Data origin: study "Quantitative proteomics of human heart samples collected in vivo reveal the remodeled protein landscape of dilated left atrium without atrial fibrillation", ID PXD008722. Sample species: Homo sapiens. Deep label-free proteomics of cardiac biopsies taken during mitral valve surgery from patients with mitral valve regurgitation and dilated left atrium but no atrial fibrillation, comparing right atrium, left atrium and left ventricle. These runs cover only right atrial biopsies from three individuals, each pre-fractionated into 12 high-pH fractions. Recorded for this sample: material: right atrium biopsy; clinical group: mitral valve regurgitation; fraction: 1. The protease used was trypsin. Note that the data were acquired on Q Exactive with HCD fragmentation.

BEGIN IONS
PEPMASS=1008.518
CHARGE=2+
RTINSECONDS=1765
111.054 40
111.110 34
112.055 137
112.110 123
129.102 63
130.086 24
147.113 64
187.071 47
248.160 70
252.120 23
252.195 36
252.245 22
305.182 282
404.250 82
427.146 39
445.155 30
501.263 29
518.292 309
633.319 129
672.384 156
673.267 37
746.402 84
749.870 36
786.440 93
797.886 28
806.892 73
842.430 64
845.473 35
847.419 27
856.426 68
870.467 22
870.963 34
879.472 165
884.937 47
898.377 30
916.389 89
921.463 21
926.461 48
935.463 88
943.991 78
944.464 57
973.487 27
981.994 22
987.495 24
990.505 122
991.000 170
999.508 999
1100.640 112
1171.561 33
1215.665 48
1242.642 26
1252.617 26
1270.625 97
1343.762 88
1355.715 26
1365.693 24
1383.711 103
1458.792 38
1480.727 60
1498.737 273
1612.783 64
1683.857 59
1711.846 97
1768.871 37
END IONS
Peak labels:
* 999.508 = p-H2O 2+
* 518.292 = y5
* 305.182 = y3
* 1498.737 = b13
* 879.472 = y16 2+
* 672.384 = y12 2+
* 633.319 = y6
* 1100.640 = y10
* 1383.711 = b12
* 1711.846 = b15
* 1270.625 = b11
* 786.440 = y14 2+
* 916.389 = b8
* 935.463 = b17 2+
* 1343.762 = y12
* 746.402 = y7
* 404.250 = y4
* 943.991 = y17 2+
* 806.892 = b14 2+
* 248.160 = y2
* 856.426 = b15 2+
* 147.113 = y1
* 1612.783 = b14
* 129.102 = y1-H2O
* 1480.727 = b13-H2O
* 1683.857 = a15
* 926.461 = b17-H2O 2+
* 1215.665 = y11
* 187.071 = EG internal
* 884.937 = b16 2+
* 427.146 = b4-H2O
* 1458.792 = y13
* 673.267 = b6
* 1768.871 = b16
* 749.870 = b13 2+
* 845.473 = y8
* 870.963 = y16-NH3 2+
* 1171.561 = b10
* 445.155 = b4
* 898.377 = b8-H2O
* 501.263 = y5-NH3
* 797.886 = b14-H2O 2+
* 847.419 = b15-H2O 2+
* 1252.617 = b11-H2O
* 1355.715 = a12
* 130.086 = y1-NH3
* 1365.693 = b12-H2O
* 870.467 = y16-H2O 2+
Suggested sequence: EEGELDKDRVVIDNVGTK (99%)
Molecular formula: C84H142N24O33
Calculated monoisotopic mass: 2015.0171 Da
Intensity explained: 83%
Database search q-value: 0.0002
Protein: Titin (TTN, Q8WZ42)
Residues: 16068-16085
Stretches of unproven order: G3-E4, R9-V10